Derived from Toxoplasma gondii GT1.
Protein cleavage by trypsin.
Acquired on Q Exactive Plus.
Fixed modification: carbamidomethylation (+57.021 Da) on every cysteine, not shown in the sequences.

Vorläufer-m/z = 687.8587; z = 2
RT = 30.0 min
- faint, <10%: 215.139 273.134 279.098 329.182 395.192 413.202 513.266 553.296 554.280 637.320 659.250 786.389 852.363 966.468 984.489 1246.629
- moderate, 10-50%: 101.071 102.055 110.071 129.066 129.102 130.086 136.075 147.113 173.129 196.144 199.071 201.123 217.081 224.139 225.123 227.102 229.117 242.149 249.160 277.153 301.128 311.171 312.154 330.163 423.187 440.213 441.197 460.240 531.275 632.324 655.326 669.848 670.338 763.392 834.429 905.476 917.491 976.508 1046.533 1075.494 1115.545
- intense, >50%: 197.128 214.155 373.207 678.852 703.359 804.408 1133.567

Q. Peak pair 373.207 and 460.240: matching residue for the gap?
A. A gap of 87.033 fits serine (S), residue mass 87.032.

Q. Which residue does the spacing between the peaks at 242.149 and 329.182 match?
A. The distance between the peaks is 87.033, which fits the residue mass of serine (S), 87.032.

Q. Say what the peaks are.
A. y1 +K 147.113; y3 +PE 373.207; y4 +S 460.240; y5 +A 531.275; y6 +T 632.324; y7 +A 703.359; y8 +T 804.408; y9 +L 917.491; y10 +E 1046.533; y11 +S 1133.567; b2 +QL 242.149; b3 +S 329.182; y1-18 129.102; y1-17 130.086; y5-18 513.266; b2-18 224.139; b2-17 225.123; b3-18 311.171; b3-17 312.154; b4-18 440.213; b4-17 441.197; b5-18 553.296; b5-17 554.280; b6-17 655.326; b10-18 984.489; a1 101.071; a2 214.155; prec-18(2+) 678.852; internal LS-28 173.129; internal LT-18 197.128; internal SE-18 199.071; internal LS 201.123; internal LT 215.139; internal SE 217.081; internal PE 227.102; internal LSE 330.163; imm E 102.055

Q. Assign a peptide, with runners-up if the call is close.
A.
  QLSELTATASPEK - 99%

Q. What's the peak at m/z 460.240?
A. m/z 460.240: y4, the last 4 residues (SPEK), charge 1+.

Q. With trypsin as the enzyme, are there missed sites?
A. There are none.

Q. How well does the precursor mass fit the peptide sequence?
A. Calculation gives m/z 687.8592, hence an error of -0.7 ppm.

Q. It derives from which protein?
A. phenylalanine--tRNA ligase (TGGT1_234505, A0A125YPN5), residues 174 to 186.